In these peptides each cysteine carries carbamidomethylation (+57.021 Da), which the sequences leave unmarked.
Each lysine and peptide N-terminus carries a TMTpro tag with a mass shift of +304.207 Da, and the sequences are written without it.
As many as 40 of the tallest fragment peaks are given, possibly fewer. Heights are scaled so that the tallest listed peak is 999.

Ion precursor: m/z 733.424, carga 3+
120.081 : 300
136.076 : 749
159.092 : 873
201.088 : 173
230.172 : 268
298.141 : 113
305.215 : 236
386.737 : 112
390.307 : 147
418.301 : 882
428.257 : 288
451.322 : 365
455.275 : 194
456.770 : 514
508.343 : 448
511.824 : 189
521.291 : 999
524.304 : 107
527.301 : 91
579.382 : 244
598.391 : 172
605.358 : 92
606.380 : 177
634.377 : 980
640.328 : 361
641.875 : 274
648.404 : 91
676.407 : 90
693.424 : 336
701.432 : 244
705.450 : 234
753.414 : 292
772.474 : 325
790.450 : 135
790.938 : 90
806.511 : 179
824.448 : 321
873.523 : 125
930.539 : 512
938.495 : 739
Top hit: LPWATGYAEVINAGK
Match confidence: 0.99
Modified residues: only the fixed ones; Calculated monoisotopic mass: 2197.2392 Da; Intensity explained: 45%; Bond coverage: 10 of 14; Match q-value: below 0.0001; Protein: Protein phosphatase 1H (Ppm1h, Q3UYC0); Order taken from the database: P2-W3, Y7-V10
Interpreted peaks:
* 451.322 = y1
* 508.343 = y2
* 579.382 = y3
* 693.424 = y4
* 806.511 = y5
* 418.301 = b1
* 701.432 = b3
* 772.474 = b4
* 873.523 = b5
* 930.539 = b6
* 676.407 = y4-NH3
* 390.307 = a1
* 201.088 = int(AE)
* 136.076 = imm. Y
* 159.092 = imm. W
* 305.215 = intact tag

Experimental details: The specimen is from Mus musculus. Sample details: material: medial prefrontal cortex. The protein sample was treated with trypsin for digestion. Measured on Orbitrap Fusion Lumos.